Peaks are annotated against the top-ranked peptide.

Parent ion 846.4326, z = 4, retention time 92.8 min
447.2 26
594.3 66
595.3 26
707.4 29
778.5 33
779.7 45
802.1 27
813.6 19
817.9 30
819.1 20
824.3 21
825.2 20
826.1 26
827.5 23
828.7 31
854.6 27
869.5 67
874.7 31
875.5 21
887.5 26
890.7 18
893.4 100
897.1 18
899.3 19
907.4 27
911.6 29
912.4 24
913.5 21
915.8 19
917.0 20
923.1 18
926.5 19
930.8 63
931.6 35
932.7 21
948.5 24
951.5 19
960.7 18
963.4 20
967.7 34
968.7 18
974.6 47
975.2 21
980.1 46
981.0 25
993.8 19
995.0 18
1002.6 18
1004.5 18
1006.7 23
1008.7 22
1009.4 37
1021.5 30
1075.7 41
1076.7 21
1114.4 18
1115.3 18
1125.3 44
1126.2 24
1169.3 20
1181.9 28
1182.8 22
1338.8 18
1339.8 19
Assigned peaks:
447.2,y4
594.3,y5
595.3,y5 iso1
707.4,y6
778.5,y7
869.5,b22 3+
874.7,b15 2+
907.4,y8
930.8,b24 3+
967.7,b16 2+
1004.5,y17-H2O 2+ or y9-NH3
1021.5,y9
1075.7,b18 2+
1125.3,b19 2+
1181.9,b20 2+
1338.8,b23 2+
Putative peptide: LAHPFSLAIYEDKVYWTDVINEAIFSANR
Confidence: 90%
Mods: none | Theoretical neutral mass: 3381.7034 Da | Error: -0.6 ppm | Backbone bonds with an ion: 10 of 28 | Protein: Low-density lipoprotein receptor (Ldlr, P35951) | Protein positions: 605-633 | Protein's organism: Mus musculus | Order taken from the database: L1-Y15, T17-D18, S26-R29

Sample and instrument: The sample comes from Mus musculus. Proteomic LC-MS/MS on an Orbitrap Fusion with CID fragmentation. Recorded for this sample: material: pulmonary artery smooth muscle cells; treatment: hypoxia. Protein digestion was performed with trypsin. Spectrometer: Orbitrap Fusion ETD. Expect fragment mass errors of up to 0.5 m/z.